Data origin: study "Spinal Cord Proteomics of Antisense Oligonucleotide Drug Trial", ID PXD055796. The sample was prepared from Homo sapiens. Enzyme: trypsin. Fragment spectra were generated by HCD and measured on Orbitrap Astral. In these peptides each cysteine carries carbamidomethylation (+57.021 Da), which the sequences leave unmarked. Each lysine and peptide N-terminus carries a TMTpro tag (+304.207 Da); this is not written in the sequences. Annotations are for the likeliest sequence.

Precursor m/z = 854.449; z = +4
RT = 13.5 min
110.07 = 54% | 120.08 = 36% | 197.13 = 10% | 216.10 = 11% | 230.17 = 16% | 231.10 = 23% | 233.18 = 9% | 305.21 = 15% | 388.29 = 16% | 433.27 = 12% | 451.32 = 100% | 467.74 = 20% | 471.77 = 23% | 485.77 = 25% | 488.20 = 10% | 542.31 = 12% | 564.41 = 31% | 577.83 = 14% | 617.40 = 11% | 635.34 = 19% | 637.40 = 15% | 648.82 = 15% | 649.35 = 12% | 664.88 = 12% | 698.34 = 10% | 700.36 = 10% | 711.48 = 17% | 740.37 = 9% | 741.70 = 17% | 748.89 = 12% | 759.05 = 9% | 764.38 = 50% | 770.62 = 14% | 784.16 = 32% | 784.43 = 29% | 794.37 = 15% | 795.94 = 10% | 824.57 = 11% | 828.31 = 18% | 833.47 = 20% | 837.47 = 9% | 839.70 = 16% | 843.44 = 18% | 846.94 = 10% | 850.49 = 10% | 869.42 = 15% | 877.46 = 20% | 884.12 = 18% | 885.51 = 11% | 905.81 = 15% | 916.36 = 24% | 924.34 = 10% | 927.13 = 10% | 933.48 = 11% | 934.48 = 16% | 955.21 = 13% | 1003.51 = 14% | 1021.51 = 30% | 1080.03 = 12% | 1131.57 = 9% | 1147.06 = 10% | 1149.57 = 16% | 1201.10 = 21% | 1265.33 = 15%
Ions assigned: 451.32 = y1; 637.40 = y2; 837.47 = y4; 833.47 = b5; 485.77 = b6++; 542.31 = b7++; 577.83 = b8++; 635.34 = b9++; 1147.06 = b19++; 933.48 = b15-NH3++; 110.07 = H immonium; 305.21 = cleaved tag
Possible identities:
#1 VDTVNHLADELINSGHSDAATIAEWK (probable, 90%)
Modifications: only the fixed ones
Calculated mass: 3413.7712 Da
Share of listed intensity explained: 26%
Protein match: Spectrin beta chain, non-erythrocytic 1 (SPTBN1, Q01082)
Species: Homo sapiens